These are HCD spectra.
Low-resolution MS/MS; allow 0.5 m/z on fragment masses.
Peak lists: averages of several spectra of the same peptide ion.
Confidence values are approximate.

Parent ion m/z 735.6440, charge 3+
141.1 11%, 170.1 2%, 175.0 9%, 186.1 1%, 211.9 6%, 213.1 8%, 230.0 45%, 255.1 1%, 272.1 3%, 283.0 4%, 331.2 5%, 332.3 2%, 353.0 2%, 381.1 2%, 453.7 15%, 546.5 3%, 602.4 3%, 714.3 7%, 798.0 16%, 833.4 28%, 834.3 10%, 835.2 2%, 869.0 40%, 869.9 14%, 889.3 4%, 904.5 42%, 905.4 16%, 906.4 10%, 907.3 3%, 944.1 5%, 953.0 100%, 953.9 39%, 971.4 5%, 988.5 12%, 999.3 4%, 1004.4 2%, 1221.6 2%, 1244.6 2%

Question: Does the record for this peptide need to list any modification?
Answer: No reportable modification.

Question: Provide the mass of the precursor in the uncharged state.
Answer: 2203.910 Da = 3 × (m/z − 1.00728).

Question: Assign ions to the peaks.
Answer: y17++ 953.0, b2 230.0, y16++ 904.5, y15++ 869.0, y14++ 833.4, y13++ 798.0, y7++ 453.7, y18++ 988.5, y7 906.4, y1 175.0, b2-NH3 213.1, b2-H2O 211.9, y2 331.2, y17-H2O++ 944.1, b3-H2O 283.0, y7-NH3 889.3, y7 isotope 907.3, y10-H2O++ 602.4, y8-NH3 1004.4, y10 1221.6, b4-NH3 381.1

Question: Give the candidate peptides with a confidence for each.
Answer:
1) DNAPAAAEEDEADSEETERR (almost certain)